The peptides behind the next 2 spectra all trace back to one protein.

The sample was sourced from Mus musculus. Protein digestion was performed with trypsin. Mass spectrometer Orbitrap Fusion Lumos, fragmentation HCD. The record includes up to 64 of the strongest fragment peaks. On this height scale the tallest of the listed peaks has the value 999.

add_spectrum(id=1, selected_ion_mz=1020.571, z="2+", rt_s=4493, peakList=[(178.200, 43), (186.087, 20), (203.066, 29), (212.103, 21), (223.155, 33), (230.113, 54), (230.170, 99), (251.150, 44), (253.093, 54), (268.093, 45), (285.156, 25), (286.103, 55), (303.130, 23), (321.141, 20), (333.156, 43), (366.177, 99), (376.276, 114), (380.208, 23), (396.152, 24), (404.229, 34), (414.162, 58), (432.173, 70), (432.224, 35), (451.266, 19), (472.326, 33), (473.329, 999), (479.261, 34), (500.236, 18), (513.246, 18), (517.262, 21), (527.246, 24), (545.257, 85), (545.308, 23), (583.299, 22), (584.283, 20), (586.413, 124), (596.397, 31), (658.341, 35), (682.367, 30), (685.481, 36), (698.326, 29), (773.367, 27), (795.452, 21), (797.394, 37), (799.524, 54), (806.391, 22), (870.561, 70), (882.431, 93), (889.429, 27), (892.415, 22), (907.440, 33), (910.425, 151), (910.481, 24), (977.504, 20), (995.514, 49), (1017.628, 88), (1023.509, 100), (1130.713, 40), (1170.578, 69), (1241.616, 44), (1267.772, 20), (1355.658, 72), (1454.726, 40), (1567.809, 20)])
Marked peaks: {"y1 +K[TMT6plex]": 376.276, "y2 +P": 473.329, "y3 +I": 586.413, "y4 +V": 685.481, "y5 +N": 799.524, "y6 +A": 870.561, "y7 +F": 1017.628, "y8 +L": 1130.713, "y9 +H": 1267.772, "b2 +DS": 203.066, "b4 +TQ": 432.173, "b5 +L": 545.257, "b6 +L": 658.341, "b7 +D": 773.367, "b8 +H": 910.425, "b9 +L": 1023.509, "b10 +F": 1170.578, "b11 +A": 1241.616, "b12 +N": 1355.658, "b13 +V": 1454.726, "b14 +I": 1567.809, "b3-H2O": 286.103, "b4-H2O": 414.162, "b5-H2O": 527.246, "b8-H2O": 892.415, "a5": 517.262, "a8": 882.431, "a9": 995.514, "internal AN": 186.087, "internal TQ-H2O": 212.103, "internal HL-CO": 223.155, "internal TQ": 230.113, "internal HL": 251.150, "internal DH": 253.093, "internal ANV": 285.156, "internal FAN": 333.156, "internal LDH": 366.177, "internal FANV": 432.224, "internal LLDH": 479.261, "internal DHLF": 513.246, "cleaved tag": 230.170}
Suggested sequence: DSTQLLDHLFANVIPK[TMT6plex] (confidence 0.99)

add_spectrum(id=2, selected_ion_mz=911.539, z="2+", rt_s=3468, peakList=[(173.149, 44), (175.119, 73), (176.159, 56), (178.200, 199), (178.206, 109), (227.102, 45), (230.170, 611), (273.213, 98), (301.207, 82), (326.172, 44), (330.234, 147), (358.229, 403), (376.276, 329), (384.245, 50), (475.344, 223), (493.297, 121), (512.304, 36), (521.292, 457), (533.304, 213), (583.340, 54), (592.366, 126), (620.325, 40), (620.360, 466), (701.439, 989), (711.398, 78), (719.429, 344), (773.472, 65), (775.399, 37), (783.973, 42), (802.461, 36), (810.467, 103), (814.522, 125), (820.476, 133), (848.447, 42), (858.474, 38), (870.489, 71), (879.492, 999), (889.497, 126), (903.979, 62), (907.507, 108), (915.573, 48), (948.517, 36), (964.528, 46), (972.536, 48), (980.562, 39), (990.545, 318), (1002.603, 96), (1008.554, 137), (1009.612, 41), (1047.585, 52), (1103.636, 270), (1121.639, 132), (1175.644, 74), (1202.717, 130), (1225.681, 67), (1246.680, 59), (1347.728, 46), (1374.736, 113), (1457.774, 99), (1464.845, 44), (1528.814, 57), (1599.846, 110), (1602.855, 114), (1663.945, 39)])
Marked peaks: {"y1 +K[TMT6plex]": 376.276, "y2 +V": 475.344, "y4 +PE": 701.439, "y5 +I": 814.522, "y6 +T": 915.573, "y7 +S": 1002.603, "y9 +VT": 1202.717, "y11 +YV": 1464.845, "b1 +[TMT6plex]-Q": 358.229, "b2 +Y": 521.292, "b3 +V": 620.360, "b4 +V": 719.429, "b5 +T": 820.476, "b6 +S": 907.507, "b7 +T": 1008.554, "b8 +I": 1121.639, "b10 +PE": 1347.728, "b5-H2O": 802.461, "b6-H2O": 889.497, "b7-H2O": 990.545, "a1": 330.234, "a2": 493.297, "a3": 592.366, "a7": 980.562, "internal PE": 227.102, "internal PEV": 326.172, "cleaved tag": 230.170}
Suggested sequence: [TMT6plex]-QYVVTSTIPEVK[TMT6plex] (confidence 0.99)

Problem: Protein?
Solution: Dimethylglycine dehydrogenase, mitochondrial (Dmgdh, Q9DBT9).

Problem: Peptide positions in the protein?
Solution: QYVVTSTIPEVK (264-275), DSTQLLDHLFANVIPK (539-554).

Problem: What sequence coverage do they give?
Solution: 3% (28 of 869 residues).